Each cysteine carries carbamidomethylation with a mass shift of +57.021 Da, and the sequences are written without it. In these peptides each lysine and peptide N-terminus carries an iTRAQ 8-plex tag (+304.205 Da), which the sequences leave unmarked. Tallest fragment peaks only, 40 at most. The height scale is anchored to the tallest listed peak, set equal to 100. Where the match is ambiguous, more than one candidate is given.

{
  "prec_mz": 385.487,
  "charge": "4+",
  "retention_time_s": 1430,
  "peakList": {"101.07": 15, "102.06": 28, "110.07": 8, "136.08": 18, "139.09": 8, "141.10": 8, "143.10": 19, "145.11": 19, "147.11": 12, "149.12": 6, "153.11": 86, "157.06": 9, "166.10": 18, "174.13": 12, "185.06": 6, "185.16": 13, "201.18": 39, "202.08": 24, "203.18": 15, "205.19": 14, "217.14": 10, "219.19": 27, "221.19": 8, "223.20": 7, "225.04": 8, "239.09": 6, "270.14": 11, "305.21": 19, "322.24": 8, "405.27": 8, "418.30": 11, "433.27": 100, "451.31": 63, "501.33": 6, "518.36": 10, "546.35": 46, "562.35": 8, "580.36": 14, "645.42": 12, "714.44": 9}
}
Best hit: QLVSNLEK (prob. 99%)
PTMs: only the fixed ones; Molecular formula: C54[13C]14H119N17[15N]2O20; Calculated mass: 1537.9289 Da; Explained intensity: 43%; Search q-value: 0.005; Observed mass: 1537.919 Da; Order not shown by the fragments: S4-L6
Interpreted peaks: 451.31 = y1; 580.36 = y2; 433.27 = b1; 546.35 = b2; 645.42 = b3; 562.35 = y2-H2O; 714.44 = b4-H2O; 405.27 = a1; 518.36 = a2; 101.07 = Imm-Q; 102.06 = Imm-E; 305.21 = cleaved tag

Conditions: Digest: trypsin. Tandem mass spectra were obtained on Q Exactive.